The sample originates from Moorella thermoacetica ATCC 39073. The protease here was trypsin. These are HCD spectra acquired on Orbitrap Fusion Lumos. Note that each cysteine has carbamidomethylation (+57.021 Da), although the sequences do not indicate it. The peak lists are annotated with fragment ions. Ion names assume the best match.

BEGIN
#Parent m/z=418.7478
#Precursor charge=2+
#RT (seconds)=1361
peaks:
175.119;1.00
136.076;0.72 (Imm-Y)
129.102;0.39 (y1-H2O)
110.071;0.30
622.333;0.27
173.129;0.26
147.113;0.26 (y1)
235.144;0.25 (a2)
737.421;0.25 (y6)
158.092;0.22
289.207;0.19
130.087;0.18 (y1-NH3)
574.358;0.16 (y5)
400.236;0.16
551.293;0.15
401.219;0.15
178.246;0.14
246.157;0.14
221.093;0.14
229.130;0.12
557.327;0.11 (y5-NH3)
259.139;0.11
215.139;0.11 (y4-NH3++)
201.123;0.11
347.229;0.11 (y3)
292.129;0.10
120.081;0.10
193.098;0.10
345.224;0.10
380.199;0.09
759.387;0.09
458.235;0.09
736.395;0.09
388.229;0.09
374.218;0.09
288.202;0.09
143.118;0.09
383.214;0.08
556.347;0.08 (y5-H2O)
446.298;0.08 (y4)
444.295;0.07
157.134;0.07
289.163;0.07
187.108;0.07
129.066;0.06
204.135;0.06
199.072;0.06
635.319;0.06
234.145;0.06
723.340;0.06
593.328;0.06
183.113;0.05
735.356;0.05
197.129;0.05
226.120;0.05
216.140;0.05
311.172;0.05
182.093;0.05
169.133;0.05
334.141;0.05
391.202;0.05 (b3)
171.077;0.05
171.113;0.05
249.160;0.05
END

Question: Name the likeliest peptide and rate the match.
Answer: VYQVTVK (99%)

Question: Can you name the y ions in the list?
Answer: y1, y3, y4, y5 and y6.

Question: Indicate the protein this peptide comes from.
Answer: SLH domain-containing protein (Moth_0320, Q2RLN5), residues 134 to 140.

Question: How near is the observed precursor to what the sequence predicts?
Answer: That is an error of +0.8 ppm, since the calculated m/z is 418.7475.